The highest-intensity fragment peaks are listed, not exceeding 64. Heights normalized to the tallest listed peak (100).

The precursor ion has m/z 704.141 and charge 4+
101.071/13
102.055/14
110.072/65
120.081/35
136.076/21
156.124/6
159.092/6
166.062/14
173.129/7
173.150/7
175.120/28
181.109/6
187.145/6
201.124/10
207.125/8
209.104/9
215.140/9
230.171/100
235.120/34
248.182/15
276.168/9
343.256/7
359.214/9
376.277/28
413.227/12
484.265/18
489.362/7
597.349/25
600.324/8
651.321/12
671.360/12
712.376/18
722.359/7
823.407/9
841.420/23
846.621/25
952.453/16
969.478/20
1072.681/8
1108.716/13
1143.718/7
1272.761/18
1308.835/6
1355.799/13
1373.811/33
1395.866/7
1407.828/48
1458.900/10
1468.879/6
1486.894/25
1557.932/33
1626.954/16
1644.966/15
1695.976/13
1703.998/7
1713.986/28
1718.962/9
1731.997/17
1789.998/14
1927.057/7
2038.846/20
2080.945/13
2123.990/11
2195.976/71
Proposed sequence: LDK[TMT6plex]EK[TMT6plex]AETLASSLQEDLAHTR
How sure: almost certain, 99%
Other candidates: none found
Calculated mass: 2812.5336 Da
Intensity explained: 56%
Bond coverage: 16 of 20
Source protein: Cytospin-A (SPECC1L, Q69YQ0)
Residues: 614-634
Residues whose order the peaks leave open: L1-K5
Assigned peaks:
mz,ion
230.171,cleaved tag
110.072,Imm-H
1373.811,b8
1557.932,b10
175.120,y1
1713.986,b12-H2O
597.349,y5
1486.894,b9
841.420,y7
969.478,y8
1272.761,b7
484.265,y4
712.376,y6
1731.997,b12
1626.954,b11-H2O
952.453,y8-NH3
1644.966,b11
102.055,Imm-E
1355.799,b8-H2O
101.071,Imm-Q
413.227,y3
1458.900,a9
201.124,a2
209.104,int. AH
276.168,y2
215.140,int. TL
823.407,y7-H2O
1072.681,b5
1143.718,b6
1703.998,a12
1468.879,b9-H2O
181.109,int. AH-CO
187.145,int. TL-CO

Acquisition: Sample source (organism): Homo sapiens. Experimental condition: strain: iPSC line with NKX2-1 GFP and SFTPC tdTomato reporters; material: iPSC-derived alveolar epithelial type 2 cells; genotype: doxycycline-inducible KRAS G12D in AAVS1; extract: whole proteome; tmt mix: doxycycline vs vehicle. Protein digestion was performed with trypsin. Recorded on Q Exactive HF-X. The peak lists were processed by MaxQuant, which moves fragments of known charge to their 1+ m/z.